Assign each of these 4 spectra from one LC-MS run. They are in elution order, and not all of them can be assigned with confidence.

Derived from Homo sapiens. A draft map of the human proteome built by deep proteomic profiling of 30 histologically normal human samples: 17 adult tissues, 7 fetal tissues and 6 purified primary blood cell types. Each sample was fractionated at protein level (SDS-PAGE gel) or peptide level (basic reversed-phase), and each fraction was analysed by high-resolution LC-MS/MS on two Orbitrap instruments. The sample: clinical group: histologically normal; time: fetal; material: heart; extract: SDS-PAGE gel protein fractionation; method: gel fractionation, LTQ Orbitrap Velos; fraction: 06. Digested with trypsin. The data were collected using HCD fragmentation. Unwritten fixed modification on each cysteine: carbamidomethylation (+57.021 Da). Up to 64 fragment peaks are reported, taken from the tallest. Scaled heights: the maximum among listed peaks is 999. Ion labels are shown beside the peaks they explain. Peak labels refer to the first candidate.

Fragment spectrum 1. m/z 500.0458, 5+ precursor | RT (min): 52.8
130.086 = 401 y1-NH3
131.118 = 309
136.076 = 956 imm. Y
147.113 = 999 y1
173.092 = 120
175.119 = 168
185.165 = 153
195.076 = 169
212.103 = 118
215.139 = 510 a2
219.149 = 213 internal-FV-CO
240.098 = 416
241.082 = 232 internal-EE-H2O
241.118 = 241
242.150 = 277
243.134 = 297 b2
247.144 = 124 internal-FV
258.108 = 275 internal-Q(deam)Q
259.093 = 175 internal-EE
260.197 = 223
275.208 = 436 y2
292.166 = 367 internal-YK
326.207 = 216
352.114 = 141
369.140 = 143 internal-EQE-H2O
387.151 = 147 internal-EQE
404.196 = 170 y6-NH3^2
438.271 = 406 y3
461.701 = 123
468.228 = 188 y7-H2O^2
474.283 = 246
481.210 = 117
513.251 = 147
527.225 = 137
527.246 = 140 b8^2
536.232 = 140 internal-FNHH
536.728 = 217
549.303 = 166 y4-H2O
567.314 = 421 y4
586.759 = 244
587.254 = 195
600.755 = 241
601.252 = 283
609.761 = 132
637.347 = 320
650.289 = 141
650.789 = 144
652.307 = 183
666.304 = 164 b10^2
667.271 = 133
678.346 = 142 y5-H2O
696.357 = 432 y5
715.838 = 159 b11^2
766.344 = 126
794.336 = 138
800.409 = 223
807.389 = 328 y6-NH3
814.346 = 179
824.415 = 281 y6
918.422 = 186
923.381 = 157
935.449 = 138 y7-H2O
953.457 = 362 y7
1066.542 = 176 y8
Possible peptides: {"LQ(deam)QFFNHHMFVLEQEEYKK": "45%", "LQQFFN(deam)HHMFVLEQEEYKK": "35%", "LQQ(deam)FFNHHMFVLEQEEYKK": "20%"}
The doubt is over which residue is modified.

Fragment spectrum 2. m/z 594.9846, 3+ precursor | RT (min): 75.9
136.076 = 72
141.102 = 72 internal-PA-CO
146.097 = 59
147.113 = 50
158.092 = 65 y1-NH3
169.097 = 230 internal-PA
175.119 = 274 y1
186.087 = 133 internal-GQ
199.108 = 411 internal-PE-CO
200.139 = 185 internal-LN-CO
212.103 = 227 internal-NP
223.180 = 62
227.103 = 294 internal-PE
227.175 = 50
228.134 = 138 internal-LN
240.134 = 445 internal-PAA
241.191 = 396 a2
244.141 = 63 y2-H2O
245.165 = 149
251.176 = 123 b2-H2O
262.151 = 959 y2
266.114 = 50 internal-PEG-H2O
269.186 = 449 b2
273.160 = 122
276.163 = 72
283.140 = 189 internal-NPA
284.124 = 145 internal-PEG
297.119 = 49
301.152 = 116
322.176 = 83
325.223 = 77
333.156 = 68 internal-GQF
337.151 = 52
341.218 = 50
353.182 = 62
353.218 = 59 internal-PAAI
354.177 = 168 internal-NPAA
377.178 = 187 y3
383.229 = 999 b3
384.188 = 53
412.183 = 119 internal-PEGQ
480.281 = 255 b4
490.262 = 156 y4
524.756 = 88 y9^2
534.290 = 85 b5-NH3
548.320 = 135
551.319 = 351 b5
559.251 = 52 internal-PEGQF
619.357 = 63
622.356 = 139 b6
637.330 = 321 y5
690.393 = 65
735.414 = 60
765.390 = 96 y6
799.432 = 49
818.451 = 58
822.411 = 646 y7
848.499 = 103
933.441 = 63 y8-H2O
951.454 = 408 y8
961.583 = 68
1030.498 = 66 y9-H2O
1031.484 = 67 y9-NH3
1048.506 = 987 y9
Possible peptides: {"(ac)-ILNPAAIPEGQFIDSR": "99%"}

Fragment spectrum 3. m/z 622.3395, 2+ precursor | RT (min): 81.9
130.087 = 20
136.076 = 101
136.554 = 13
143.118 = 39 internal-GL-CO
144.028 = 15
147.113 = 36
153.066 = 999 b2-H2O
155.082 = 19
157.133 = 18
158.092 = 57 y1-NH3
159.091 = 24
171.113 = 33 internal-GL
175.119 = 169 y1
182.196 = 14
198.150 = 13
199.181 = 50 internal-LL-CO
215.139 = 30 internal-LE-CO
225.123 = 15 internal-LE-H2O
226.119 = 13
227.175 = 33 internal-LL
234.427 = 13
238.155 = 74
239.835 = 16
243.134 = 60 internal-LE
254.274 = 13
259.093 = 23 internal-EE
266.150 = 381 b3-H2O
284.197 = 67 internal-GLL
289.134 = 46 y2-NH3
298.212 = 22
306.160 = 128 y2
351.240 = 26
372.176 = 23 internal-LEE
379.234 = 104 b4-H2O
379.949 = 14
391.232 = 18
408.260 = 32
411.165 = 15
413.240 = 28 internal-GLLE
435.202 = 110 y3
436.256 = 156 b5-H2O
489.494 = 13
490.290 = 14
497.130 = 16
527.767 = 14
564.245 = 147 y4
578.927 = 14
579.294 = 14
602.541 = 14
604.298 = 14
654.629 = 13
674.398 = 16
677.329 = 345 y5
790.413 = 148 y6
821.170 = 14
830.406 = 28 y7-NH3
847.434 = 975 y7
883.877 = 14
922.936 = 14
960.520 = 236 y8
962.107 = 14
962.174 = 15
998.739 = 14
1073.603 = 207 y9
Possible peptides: {"(ac)-AGLLGLLEEMR": "99%"}

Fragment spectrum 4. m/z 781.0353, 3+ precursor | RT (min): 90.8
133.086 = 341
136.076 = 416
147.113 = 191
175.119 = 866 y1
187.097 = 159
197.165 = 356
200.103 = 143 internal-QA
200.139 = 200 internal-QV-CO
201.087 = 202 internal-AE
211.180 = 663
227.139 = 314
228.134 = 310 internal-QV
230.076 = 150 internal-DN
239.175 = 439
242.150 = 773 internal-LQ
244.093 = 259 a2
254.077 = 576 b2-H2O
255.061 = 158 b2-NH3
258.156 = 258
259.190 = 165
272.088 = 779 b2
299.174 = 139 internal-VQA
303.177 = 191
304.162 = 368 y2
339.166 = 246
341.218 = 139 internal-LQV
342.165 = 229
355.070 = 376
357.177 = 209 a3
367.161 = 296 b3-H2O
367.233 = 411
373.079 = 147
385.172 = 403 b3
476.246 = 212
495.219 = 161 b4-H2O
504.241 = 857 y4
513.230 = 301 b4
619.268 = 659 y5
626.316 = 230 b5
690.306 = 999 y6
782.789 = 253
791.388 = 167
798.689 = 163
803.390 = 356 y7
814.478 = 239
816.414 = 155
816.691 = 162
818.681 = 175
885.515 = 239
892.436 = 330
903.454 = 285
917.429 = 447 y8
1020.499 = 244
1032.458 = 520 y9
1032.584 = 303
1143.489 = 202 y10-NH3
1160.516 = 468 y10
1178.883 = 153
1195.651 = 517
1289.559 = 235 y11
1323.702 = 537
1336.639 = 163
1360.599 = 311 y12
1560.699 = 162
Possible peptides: {"(ac)-NDLQLQVQAEQDNLADAEER": "99%"}